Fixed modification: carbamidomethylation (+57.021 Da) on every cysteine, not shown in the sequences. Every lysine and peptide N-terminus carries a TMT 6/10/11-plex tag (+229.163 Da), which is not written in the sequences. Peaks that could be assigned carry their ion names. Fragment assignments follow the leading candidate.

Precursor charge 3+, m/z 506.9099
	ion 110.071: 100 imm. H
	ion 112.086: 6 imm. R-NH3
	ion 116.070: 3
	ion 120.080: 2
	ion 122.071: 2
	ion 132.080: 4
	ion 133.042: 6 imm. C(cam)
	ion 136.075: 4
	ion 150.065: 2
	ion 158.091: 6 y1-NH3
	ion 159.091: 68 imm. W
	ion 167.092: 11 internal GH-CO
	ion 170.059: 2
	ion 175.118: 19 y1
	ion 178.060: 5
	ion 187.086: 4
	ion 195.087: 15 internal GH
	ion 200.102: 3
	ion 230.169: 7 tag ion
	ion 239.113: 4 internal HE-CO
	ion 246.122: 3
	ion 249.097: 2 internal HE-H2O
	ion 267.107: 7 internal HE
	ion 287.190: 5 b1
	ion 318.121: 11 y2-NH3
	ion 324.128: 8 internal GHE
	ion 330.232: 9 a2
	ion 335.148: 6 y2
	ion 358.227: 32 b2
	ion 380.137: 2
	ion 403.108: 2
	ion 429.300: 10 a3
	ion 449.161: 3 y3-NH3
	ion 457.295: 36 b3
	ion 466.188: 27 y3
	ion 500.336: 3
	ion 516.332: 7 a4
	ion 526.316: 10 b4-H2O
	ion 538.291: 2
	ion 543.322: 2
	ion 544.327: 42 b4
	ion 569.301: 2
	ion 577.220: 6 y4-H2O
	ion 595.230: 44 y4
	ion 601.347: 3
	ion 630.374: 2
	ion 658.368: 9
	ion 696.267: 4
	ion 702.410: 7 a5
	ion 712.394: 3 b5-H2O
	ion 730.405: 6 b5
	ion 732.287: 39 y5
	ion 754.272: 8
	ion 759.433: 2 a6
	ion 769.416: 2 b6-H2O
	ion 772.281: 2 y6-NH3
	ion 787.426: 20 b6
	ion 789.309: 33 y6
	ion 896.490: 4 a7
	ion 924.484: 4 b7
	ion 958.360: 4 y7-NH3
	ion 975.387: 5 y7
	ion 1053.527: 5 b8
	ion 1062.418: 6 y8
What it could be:
- GAVSWGHEMCR (high)
Mods: only the fixed ones
Molecular formula: C61[13C]4H100N19[15N]O18S2
Intensity explained: 90%
Source protein: Peptidase S1 domain-containing protein (NEMVEDRAFT_v1g26281, A7S377)
Position in protein: 183-193
Taxon: Nematostella vectensis
Precursor neutral mass: 1517.708 Da
Order not fixed by the main ion series: none

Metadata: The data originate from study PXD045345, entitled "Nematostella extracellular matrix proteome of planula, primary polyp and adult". Organism: Nematostella vectensis. Conditions of this sample: material: decellularized mesoglea (extracellular matrix). The proteins had been digested by trypsin. Tandem mass spectra were obtained on Q Exactive.